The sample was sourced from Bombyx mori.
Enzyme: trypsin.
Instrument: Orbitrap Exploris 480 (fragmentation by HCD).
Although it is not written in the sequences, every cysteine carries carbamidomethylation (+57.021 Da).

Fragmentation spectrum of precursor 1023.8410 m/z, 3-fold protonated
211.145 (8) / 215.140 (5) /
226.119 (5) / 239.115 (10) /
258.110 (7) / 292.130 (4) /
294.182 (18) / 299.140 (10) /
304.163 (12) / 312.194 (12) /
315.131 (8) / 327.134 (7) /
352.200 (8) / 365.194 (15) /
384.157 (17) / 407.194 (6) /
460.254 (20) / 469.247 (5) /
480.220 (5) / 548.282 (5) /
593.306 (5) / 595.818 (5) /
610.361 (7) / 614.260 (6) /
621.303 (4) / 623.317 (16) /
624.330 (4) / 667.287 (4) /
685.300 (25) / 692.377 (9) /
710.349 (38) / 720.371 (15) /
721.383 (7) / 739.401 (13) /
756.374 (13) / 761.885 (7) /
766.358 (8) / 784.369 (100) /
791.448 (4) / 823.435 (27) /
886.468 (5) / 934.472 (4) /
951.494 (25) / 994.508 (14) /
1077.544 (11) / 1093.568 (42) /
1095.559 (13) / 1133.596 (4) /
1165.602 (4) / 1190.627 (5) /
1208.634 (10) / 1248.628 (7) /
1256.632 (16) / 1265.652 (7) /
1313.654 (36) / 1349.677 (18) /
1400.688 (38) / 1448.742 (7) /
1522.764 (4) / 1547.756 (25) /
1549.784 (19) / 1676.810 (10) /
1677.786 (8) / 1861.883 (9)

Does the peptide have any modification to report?
Yes, it bears oxidation on M4.

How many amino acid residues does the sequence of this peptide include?
The peptide has 28 residues.

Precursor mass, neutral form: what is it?
Result 3068.501 Da; calc: (m/z − 1.00728) × 3.

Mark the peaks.
304.163 (y2); 460.254 (y4); 623.317 (y5); 710.349 (y6); 823.435 (y7); 951.494 (y8); 1093.568 (y10); 1256.632 (y11); 1313.654 (y12); 1400.688 (y13); 1547.756 (y14); 1676.810 (y15); 1861.883 (y17); 239.115 (b2); 352.200 (b3); 614.260 (b5); 685.300 (b6); 784.369 (b7); 994.508 (b9); 1095.559 (b10); 548.282 (b10(2+)); 1208.634 (b11); 1265.652 (b12); 1522.764 (b14); 761.885 (b14(2+)); 934.472 (y8-NH3); 621.303 (b6-CH4SO); 667.287 (b6-H2O); 720.371 (b7-CH4SO); 766.358 (b7-H2O); 1077.544 (b10-H2O); 1190.627 (b11-H2O); 595.818 (b11-H2O(2+)); 624.330 (b12-H2O(2+)); 756.374 (a7); 211.145 (internal-PL); 215.140 (internal-LT); 258.110 (internal-QE); 292.130 (internal-FSG); 294.182 (internal-PLT-H2O); 312.194 (internal-PLT); 315.131 (internal-GQE); 407.194 (internal-SYGV); 610.361 (internal-PLTLGQ)

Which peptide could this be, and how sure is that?
THLM[Oxidation]DAVPLTLGQEFSGYAAQLSYGVER
ID confidence: confident, 99%

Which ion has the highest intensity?
The signal at m/z 784.369 corresponds to b7, namely the first 7 residues (THLMDAV), charge 1+.